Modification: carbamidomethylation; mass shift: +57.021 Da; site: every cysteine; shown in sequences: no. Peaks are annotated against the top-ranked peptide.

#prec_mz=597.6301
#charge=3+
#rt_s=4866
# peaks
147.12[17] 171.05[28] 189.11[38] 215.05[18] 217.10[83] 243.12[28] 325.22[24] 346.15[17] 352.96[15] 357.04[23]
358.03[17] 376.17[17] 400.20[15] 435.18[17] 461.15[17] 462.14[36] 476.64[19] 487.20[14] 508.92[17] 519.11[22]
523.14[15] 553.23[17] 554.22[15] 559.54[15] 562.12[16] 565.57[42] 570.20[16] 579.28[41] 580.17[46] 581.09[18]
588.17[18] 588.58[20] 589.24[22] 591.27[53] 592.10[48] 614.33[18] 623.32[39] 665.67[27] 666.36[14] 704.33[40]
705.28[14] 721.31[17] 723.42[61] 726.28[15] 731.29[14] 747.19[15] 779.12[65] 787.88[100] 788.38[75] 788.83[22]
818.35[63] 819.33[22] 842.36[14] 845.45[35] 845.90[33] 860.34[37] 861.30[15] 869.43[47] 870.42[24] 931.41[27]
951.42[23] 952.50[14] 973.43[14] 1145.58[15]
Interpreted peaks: 147.12: y1, 189.11: a2, 217.10: b2, 243.12: y2-H2O, 346.15: b3, 461.15: b4, 462.14: y4, 487.20: b9²⁺, 591.27: y5, 666.36: y12²⁺, 704.33: y6, 705.28: y6 M+1, 723.42: y13²⁺, 747.19: b7, 787.88: y14²⁺, 818.35: y7, 819.33: y7 M+1, 842.36: b8-H2O, 845.45: y15²⁺, 860.34: b8, 861.30: b8 M+1, 931.41: y8, 973.43: b9, 1145.58: y10
Rank 1: TDEDGKTILNLENSNK
Estimated confidence: 0.99
Formula: C73H123N21O31
Matched intensity: 44%
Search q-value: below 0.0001
Taxon: Mus musculus
Neutral mass: 1789.868 Da

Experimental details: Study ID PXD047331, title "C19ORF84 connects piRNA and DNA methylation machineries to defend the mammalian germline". The sample is from Mus musculus. The protein sample was treated with trypsin for digestion. Spectra were acquired by HCD fragmentation; the instrument was Orbitrap Fusion Lumos. Expect fragment mass errors of up to 0.5 m/z.